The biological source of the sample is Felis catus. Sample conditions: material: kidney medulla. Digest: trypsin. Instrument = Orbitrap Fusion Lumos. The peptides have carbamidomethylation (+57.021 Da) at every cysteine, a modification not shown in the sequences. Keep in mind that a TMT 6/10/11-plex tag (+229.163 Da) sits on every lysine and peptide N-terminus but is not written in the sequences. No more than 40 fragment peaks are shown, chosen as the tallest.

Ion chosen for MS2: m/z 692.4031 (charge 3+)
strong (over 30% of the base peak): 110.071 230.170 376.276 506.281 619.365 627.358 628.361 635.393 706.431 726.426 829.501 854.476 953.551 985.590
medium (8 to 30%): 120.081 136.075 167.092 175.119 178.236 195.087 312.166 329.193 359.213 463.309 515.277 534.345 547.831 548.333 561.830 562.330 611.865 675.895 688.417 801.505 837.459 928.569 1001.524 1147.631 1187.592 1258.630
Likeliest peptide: EFLPLVGHVQVAQVPGR (confident, 99%)
Mods: only the fixed ones
Formula: C93[13C]4H156N25[15N]O24
Calculated monoisotopic mass: 2074.1890 Da
Precursor error: -0.8 ppm
Protein: Hydroxypyruvate isomerase (putative) (HYI, A0ABI8AF89)
Protein positions: 289-305
Neutral mass: 2074.187 Da
Ions assigned: imm(H) = 110.071, b3 = 619.365, y8 = 854.476, b7 = 985.590, y9 = 953.551, b5 = 829.501, y6 = 627.358, y7 = 726.426, intact tag = 230.170, b2 = 506.281, b8^2 isotope = 562.330, imm(F) = 120.081, b6 = 928.569, y3 = 329.193, b8^2 = 561.830, internal-GH-CO = 167.092, y11 = 1147.631, y3-NH3 = 312.166, b1 = 359.213, internal-GH = 195.087, y1 = 175.119, a5 = 801.505, y8-NH3 = 837.459